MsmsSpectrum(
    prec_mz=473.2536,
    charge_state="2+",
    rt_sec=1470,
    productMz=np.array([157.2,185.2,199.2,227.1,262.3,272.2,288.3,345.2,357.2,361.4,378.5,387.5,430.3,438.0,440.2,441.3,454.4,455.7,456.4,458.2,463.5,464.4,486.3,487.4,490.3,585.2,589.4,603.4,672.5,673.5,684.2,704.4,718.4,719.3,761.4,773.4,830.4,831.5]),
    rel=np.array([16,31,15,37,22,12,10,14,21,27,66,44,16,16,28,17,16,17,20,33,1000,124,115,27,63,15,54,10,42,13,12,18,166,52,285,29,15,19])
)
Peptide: ALGDVEVSR (near certain)
Modified residues: none | Share of listed intensity explained: 21% | Measured neutral mass: 944.493 Da
Assignments: 761.4 y7+, 490.3 y4+, 589.4 y5+, 185.2 b2+, 361.4 y3+, 262.3 y2+, 357.2 b4+, 456.4 b5+

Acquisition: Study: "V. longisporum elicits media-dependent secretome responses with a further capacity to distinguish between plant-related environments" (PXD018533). Organism: Verticillium longisporum. Sample details: strain: Vl43; material: culture supernatant (exoproteome); medium: simulated xylem medium; time: 4 days in test medium after 4 days pre-culture. The protease here was trypsin. Data were collected with CID fragmentation on LTQ Orbitrap Velos. The fragment scans are low resolution (about ±0.5 m/z).